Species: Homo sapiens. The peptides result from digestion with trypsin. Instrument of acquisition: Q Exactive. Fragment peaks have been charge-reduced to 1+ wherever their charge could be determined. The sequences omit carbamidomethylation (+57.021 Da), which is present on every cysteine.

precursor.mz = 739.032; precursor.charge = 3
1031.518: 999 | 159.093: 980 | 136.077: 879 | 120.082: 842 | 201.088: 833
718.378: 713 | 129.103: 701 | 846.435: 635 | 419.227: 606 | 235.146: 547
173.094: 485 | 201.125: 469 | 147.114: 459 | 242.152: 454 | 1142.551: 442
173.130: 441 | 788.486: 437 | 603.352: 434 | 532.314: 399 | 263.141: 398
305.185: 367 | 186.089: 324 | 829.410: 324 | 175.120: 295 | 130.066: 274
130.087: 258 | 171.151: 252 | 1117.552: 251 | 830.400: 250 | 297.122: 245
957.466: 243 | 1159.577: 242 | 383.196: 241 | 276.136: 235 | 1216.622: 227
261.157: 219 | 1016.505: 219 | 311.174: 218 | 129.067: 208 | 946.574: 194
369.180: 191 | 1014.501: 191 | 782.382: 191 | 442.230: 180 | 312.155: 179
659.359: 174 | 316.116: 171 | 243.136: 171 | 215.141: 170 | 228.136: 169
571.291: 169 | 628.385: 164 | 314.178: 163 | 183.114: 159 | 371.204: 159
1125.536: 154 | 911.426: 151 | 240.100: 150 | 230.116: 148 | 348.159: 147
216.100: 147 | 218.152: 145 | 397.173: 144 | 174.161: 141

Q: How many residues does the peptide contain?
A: Number of residues: 21.

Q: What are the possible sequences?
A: AELQSIEEGVQGQQDALNSAK (confidence 0.99)

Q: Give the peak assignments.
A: 129.103 (y(1)-H2O), 130.087 (y(1)-NH3), 147.114 (y(1)), 173.094 (a(2)), 186.089 (internal QG), 201.088 (b(2)), 201.125 (y(2)-NH3), 215.141 (internal EL-CO), 216.100 (internal QS), 218.152 (y(2)), 228.136 (internal VQ), 242.152 (internal LQ), 243.136 (internal EL), 305.185 (y(3)), 314.178 (b(3)), 316.116 (internal EEG), 419.227 (y(4)), 442.230 (b(4)), 532.314 (y(5)), 571.291 (y(11)-H2O++), 603.352 (y(6)), 718.378 (y(7)), 829.410 (y(8)-NH3), 846.435 (y(8)), 957.466 (b(9)), 1014.501 (y(10)-NH3), 1031.518 (y(10)), 1142.551 (y(11)-NH3), 1159.577 (y(11))